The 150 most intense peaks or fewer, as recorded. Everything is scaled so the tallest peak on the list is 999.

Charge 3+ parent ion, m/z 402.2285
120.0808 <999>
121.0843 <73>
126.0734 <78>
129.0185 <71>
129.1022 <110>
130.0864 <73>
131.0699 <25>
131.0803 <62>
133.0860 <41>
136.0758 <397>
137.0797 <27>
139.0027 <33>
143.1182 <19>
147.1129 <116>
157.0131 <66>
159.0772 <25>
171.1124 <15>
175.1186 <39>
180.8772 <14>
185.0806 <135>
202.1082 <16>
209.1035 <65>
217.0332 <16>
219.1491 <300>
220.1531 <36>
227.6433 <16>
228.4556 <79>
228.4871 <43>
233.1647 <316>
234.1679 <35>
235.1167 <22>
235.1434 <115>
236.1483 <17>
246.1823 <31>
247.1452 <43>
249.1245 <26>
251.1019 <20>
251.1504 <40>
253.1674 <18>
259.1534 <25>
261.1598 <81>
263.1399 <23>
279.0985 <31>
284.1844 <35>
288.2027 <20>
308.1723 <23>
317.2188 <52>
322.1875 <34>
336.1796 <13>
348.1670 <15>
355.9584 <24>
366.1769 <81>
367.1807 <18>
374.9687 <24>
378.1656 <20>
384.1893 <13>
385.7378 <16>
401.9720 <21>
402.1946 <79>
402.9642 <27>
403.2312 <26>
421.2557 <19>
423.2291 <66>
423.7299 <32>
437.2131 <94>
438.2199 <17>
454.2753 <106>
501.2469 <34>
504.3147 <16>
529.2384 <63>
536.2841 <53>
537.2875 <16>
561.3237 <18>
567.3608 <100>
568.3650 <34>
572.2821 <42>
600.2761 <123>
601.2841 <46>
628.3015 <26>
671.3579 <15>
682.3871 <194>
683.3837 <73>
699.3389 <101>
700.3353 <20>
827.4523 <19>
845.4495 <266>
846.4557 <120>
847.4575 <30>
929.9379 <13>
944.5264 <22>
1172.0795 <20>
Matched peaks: 120.0808 -> imm. F | 121.0843 -> imm. F iso1 | 129.1022 -> y1-H2O | 130.0864 -> y1-NH3 | 136.0758 -> imm. Y | 137.0797 -> imm. Y iso1 | 143.1182 -> internal AV-CO | 147.1129 -> y1 | 171.1124 -> internal AV | 209.1035 -> internal HA | 219.1491 -> internal FV-CO | 220.1531 -> internal FV-CO iso1 | 227.6433 -> y4++ | 233.1647 -> a2 | 234.1679 -> a2 iso1 | 235.1434 -> internal VY-CO | 236.1483 -> internal VY-CO iso1 | 246.1823 -> y2 | 247.1452 -> internal FV | 251.1019 -> internal YD-CO | 251.1504 -> internal LH | 261.1598 -> b2 | 263.1399 -> internal VY | 279.0985 -> internal YD | 284.1844 -> y5++ | 308.1723 -> internal HAV | 317.2188 -> y3 | 322.1875 -> internal LHA | 366.1769 -> internal DLH | 367.1807 -> internal DLH iso1 | 378.1656 -> internal VYD | 421.2557 -> internal LHAV | 423.2291 -> y7++ | 423.7299 -> y7++ iso1 | 437.2131 -> internal DLHA | 438.2199 -> internal DLHA iso1 | 454.2753 -> y4 | 529.2384 -> internal YDLH | 567.3608 -> y5 | 568.3650 -> y5 iso1 | 682.3871 -> y6 | 845.4495 -> y7 | 846.4557 -> y7 iso1 | 847.4575 -> y7 iso2 | 944.5264 -> y8
Candidate: LFVYDLHAVK [firm]
Monoisotopic mass: 1203.6652 Da
Error: -1.3 ppm
Share of listed intensity explained: 72%
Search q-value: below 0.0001
Measured neutral mass: 1203.664 Da
Order not shown by the fragments: L1-F2

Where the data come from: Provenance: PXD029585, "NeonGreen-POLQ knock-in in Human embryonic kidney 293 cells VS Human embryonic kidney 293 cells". This one is from Homo sapiens. Proteins were subjected to digestion with trypsin. Spectra were recorded on Orbitrap Exploris 480 using HCD fragmentation.